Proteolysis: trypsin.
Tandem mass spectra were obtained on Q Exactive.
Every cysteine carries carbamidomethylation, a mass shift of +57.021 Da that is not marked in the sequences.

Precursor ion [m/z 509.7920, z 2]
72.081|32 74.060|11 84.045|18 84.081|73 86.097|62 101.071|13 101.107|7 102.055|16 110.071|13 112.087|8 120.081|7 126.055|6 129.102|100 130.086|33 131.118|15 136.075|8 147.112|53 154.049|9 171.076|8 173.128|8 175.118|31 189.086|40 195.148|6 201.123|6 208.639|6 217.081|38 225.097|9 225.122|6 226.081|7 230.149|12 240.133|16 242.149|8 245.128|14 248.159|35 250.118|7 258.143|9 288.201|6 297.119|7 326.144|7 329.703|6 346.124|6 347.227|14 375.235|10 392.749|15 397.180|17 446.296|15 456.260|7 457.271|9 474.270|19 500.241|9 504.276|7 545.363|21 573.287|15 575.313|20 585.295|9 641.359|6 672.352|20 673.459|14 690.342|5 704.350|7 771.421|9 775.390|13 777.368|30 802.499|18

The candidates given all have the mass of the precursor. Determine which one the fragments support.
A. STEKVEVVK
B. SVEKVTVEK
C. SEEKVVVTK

SEEKVVVTK, choice C.

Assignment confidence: 0.99
Fragment ions: 72.081 -> immonium V; 74.060 -> immonium T; 84.045 -> immonium E-H2O; 84.081 -> immonium K-NH3; 101.107 -> immonium K; 102.055 -> immonium E; 129.102 -> y1-H2O; 130.086 -> y1-NH3; 147.112 -> y1; 189.086 -> a2; 217.081 -> b2; 230.149 -> y2-H2O; 248.159 -> y2; 346.124 -> b3; 347.227 -> y3; 392.749 -> y7-H2O(2+); 446.296 -> y4; 457.271 -> y8-H2O(2+); 545.363 -> y5; 573.287 -> b5; 672.352 -> b6; 673.459 -> y6; 771.421 -> b7; 802.499 -> y7